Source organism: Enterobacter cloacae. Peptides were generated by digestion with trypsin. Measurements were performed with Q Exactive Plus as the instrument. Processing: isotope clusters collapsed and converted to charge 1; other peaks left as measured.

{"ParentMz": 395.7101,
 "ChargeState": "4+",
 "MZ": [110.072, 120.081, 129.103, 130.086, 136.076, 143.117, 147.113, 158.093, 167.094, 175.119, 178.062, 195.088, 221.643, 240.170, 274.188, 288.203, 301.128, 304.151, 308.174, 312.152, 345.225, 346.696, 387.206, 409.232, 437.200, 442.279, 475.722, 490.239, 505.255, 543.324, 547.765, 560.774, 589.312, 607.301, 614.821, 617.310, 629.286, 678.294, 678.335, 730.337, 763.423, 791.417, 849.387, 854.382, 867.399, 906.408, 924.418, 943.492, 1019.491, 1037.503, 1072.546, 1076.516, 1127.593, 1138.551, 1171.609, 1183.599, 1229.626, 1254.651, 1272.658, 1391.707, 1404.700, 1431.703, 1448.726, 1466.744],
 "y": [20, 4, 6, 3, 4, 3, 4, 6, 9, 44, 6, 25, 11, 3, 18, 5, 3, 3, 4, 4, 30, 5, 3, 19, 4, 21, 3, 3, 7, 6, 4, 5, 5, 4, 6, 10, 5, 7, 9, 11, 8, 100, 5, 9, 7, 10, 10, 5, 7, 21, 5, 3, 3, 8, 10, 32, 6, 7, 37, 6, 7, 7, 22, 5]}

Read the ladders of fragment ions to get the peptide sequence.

Charge 4+ and m/z 395.7101 put the neutral mass of the precursor at 1578.811 Da.

y-ion ladder, read starting at the C-terminus, from H2O plus a proton (19.018):
y1 175.119: +156.101 = R
y2 274.188: +99.069 = V
y3 345.225: +71.037 = A
y4 442.279: +97.054 = P
y5 543.324: +101.045 = T
y(n) 943.492: +400.168 = a gap of unknown composition
y(n) 1072.546: +129.054 = E
y(n) 1171.609: +99.063 = V
y(n) 1272.658: +101.049 = T
y(n) 1466.744: +194.086 = possibly G + H, or P + P
Remainder from the last y ion to MH+: 113.07 = L/I

Beginning at a proton (1.007), read the b ions from the N-terminus:
b(n) 308.174: +307.167 = a gap of unknown composition
b(n) 1037.503: +729.329 = a gap of unknown composition
b(n) 1138.551: +101.048 = T

The steps fix L{194.086}TVE{400.168}TPAVR, where a mass stands for residues that they leave open. L stands for leucine or isoleucine, which have the same mass.

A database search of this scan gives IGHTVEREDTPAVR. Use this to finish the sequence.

194.086 Da is GH, whose residues add up to 194.080.
400.168 Da is RED, whose residues add up to 400.171.
Whole peptide: calculated 1578.811 Da, measured 1578.811.

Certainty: almost certain
Ions assigned:
* 110.072 = imm. H
* 143.117 = a2
* 158.093 = y1-NH3
* 167.094 = internal-GH-CO
* 175.119 = y1
* 195.088 = internal-GH
* 221.643 = y4++
* 274.188 = y2
* 308.174 = b3
* 345.225 = y3
* 442.279 = y4
* 543.324 = y5
* 560.774 = b10-H2O++
* 943.492 = y8
* 1019.491 = b9-H2O
* 1037.503 = b9
* 1072.546 = y9
* 1138.551 = b10
* 1171.609 = y10
* 1254.651 = y11-H2O
* 1272.658 = y11
* 1391.707 = y12-H2O
* 1448.726 = y13-H2O
* 1466.744 = y13